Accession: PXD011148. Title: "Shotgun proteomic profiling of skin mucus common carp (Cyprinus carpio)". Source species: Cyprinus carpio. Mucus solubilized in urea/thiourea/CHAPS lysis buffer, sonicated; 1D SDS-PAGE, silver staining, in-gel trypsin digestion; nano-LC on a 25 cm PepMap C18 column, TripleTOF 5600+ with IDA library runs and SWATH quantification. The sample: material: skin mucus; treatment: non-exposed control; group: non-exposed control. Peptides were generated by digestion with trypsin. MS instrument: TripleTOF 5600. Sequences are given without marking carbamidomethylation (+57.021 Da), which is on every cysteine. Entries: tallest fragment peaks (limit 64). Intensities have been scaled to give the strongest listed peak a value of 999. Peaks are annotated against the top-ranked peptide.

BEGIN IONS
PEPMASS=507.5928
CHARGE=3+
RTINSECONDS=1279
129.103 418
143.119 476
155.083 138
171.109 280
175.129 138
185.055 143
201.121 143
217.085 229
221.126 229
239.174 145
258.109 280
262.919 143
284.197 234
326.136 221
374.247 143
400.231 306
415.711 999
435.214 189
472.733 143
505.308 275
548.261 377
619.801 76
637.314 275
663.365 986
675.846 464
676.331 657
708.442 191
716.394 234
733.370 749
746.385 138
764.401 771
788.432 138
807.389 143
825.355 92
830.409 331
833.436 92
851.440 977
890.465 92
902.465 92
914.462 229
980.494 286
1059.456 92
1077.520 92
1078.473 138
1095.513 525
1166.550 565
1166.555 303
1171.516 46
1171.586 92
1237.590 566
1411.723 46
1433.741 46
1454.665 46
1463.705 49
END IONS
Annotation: 374.247 is y3 +AKR, 663.365 is y6 +GTM, 764.401 is y7 +T, 851.440 is y8 +S, 980.494 is y9 +E, 1095.513 is y10 +D, 548.261 is y10++, 1166.550 is y11 +A, 1237.590 is y12 +A, 675.846 is y13++ +L, 284.197 is b3 +GIL, 833.436 is y8-H2O, 1077.520 is y10-H2O, 1078.473 is y10-NH3, 143.119 is a2, 217.085 is internal ES, 258.109 is internal AAD
Best candidate: GILAADESTGTMAKR (prob. 99%)
Mods: none
Chemical formula: C62H109N19O23S
Error: -6.5 ppm
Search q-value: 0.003
Residues the ladder does not order: G1-I2, G10-M12, A13-R15